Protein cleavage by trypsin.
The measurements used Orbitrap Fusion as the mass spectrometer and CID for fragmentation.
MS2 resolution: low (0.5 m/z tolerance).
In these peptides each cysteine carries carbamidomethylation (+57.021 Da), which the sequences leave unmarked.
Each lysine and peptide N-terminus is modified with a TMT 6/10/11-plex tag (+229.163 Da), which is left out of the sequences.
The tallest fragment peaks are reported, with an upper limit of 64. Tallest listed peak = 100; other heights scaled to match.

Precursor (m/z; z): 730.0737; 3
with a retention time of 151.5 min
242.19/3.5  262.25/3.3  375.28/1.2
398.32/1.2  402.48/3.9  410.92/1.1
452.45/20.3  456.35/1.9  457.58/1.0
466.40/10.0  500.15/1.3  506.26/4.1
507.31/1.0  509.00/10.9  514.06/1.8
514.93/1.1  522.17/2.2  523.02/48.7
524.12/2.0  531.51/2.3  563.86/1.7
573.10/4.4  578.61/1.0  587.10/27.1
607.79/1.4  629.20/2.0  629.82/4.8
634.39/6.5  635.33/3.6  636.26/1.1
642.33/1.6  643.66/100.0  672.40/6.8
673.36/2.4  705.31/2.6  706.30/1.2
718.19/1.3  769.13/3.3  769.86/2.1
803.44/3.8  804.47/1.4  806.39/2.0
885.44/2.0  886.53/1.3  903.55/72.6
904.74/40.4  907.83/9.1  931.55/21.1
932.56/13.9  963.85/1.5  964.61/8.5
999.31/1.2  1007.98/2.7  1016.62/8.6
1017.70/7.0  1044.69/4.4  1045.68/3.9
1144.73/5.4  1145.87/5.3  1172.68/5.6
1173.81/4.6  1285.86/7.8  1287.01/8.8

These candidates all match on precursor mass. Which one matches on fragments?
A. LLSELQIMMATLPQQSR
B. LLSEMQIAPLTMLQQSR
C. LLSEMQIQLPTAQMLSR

Final answer: C, LLSEMQIQLPTAQMLSR.

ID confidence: 0.99
Labelled peaks: {"y2": 262.25, "y8(2+)": 452.45, "b2": 456.35, "b6(2+)": 466.40, "y4": 506.26, "y4 13C": 507.31, "y9(2+)": 509.00, "b7(2+)": 523.02, "y10(2+)": 573.10, "b8(2+)": 587.10, "y5": 634.39, "b9(2+)": 643.66, "b4": 672.40, "b4 13C": 673.36, "y6": 705.31, "y6 13C": 706.30, "b12-18(2+)": 769.13, "b5": 803.44, "b5 13C": 804.47, "y8": 903.55, "y8 13C": 904.74, "b14(2+)": 907.83, "b6": 931.55, "b6 13C": 932.56, "y9": 1016.62, "y9 13C": 1017.70, "b7": 1044.69, "y10": 1144.73, "b8": 1172.68, "b8 13C": 1173.81, "b9": 1285.86}